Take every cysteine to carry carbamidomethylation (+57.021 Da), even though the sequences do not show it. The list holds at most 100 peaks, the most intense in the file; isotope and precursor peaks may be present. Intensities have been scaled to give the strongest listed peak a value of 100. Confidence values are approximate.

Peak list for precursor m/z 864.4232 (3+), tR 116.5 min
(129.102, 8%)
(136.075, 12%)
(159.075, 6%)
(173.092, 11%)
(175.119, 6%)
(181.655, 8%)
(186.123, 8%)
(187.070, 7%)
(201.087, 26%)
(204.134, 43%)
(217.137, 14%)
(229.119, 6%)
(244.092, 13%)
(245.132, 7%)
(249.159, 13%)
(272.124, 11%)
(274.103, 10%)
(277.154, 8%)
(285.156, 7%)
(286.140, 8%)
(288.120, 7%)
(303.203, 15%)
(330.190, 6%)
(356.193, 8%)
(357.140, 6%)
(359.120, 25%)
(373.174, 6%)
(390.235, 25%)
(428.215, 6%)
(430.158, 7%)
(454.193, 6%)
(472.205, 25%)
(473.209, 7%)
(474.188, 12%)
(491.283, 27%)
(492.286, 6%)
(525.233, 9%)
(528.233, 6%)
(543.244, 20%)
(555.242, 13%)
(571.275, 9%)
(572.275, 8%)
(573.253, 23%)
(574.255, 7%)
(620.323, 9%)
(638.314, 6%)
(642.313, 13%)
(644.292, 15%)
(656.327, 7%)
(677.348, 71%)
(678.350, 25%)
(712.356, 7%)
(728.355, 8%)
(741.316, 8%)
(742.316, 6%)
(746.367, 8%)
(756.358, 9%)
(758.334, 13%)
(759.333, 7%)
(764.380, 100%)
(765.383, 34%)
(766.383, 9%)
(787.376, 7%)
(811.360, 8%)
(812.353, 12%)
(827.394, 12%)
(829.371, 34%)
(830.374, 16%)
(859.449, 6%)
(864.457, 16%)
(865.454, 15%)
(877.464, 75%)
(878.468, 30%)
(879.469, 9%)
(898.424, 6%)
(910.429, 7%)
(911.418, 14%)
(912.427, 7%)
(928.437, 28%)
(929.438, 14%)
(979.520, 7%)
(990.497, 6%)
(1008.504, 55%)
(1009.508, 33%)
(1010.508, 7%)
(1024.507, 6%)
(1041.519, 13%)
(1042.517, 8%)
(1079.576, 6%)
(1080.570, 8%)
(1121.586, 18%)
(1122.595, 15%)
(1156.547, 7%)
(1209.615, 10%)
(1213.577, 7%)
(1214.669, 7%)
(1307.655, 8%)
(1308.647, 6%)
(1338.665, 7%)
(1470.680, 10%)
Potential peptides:
#1 AEASDVANAVLDGADALMLSGETSVGK, probability 0.99
Modifications: none
Mass error: +1.8 ppm
Matched intensity: 77%
Cleavages seen: 22 of 26
Neutral mass: 2590.248 Da
Fragment ions:
204.134 y2 +GK
303.203 y3 +V
390.235 y4 +S
491.283 y5 +T
620.323 y6 +E
677.348 y7 +G
764.380 y8 +S
877.464 y9 +L
1008.504 y10 +M
1121.586 y11 +L
1307.655 y13 +DA
201.087 b2 +AE
272.124 b3 +A
474.188 b5 +SD
573.253 b6 +V
644.292 b7 +A
758.334 b8 +N
829.371 b9 +A
928.437 b10 +V
1041.519 b11 +L
1156.547 b12 +D
1213.577 b13 +G
1470.680 b16 +ADA
129.102 y1-H2O
186.123 y2-H2O
746.367 y8-H2O
859.449 y9-H2O
990.497 y10-H2O
555.242 b6-H2O
811.360 b9-H2O
812.353 b9-NH3
910.429 b10-H2O
911.418 b10-NH3
1024.507 b11-NH3
173.092 a2
159.075 int AS
187.070 int AD
217.137 int LM-CO
229.119 int LD
244.092 int DGA
245.132 int LM
274.103 int ASD
285.156 int VAN
286.140 int DVA
288.120 int EAS
356.193 int VANA
359.120 int DGAD
373.174 int ASDV
492.286 y5 isotope
574.255 b6 isotope
678.350 y7 isotope
759.333 b8 isotope
765.383 y8 isotope
766.383 y8 2nd isotope
830.374 b9 isotope
878.468 y9 isotope
879.469 y9 2nd isotope
912.427 b10-NH3 isotope
929.438 b10 isotope
1009.508 y10 isotope
1010.508 y10 2nd isotope
1042.517 b11 isotope
1122.595 y11 isotope
1308.647 y13 isotope

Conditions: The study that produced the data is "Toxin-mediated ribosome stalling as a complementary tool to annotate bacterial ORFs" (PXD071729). The sample analysed here came from Mycobacterium tuberculosis H37Rv. For digestion, trypsin was used. Instrument used: Orbitrap Eclipse.